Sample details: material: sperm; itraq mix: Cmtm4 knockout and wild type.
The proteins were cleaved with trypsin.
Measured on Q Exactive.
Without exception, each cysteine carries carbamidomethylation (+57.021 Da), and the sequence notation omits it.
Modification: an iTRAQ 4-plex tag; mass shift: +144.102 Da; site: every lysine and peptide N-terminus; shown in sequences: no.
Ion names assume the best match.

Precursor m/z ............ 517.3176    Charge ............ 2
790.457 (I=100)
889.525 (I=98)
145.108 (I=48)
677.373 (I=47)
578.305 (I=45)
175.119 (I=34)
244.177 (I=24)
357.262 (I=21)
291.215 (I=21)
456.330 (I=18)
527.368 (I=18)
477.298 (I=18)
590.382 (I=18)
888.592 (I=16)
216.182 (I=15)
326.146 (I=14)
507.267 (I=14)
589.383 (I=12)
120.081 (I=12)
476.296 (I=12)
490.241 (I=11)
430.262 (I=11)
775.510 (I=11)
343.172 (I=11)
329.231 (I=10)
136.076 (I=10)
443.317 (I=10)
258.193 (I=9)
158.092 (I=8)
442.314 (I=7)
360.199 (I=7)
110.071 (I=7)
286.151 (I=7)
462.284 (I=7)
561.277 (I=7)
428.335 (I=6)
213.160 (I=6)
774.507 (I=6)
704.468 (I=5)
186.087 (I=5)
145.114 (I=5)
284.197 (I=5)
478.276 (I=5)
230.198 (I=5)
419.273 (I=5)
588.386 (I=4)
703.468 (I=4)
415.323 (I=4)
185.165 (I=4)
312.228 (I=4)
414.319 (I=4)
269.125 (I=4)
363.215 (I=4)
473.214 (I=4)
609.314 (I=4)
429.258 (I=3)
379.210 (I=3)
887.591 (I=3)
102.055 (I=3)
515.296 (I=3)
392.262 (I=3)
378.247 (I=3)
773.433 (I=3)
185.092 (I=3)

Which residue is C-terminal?
It is arginine (R).

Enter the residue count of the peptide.
Number of residues: 8.

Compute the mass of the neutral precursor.
Mass (neutral) 1032.621 Da, computed as (m/z − 1.00728) × 2.

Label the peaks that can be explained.
175.119 y1+ +R; 360.199 y3+ +GQ; 507.267 y4+ +F; 578.305 y5+ +A; 677.373 y6+ +V; 790.457 y7+ +L; 244.177 b1+ +V; 357.262 b2+ +L; 456.330 b3+ +V; 527.368 b4+ +A; 158.092 y1-NH3+; 286.151 y2-NH3+; 343.172 y3-NH3+; 490.241 y4-NH3+; 561.277 y5-NH3+; 773.433 y7-NH3+; 216.182 a1+; 428.335 a3+; 185.165 int. LV-CO; 186.087 int. GQ; 213.160 int. LV; 284.197 int. LVA; 120.081 imm(F); 145.108 intact tag

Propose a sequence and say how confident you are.
VLVAFGQR, 99%

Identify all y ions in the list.
y1, y3, y4, y5, y6 and y7.

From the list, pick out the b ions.
b1, b2, b3 and b4.

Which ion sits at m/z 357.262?
m/z: 357.262 | Ion: b2+ | Description: the first 2 residues (VL), charge 1+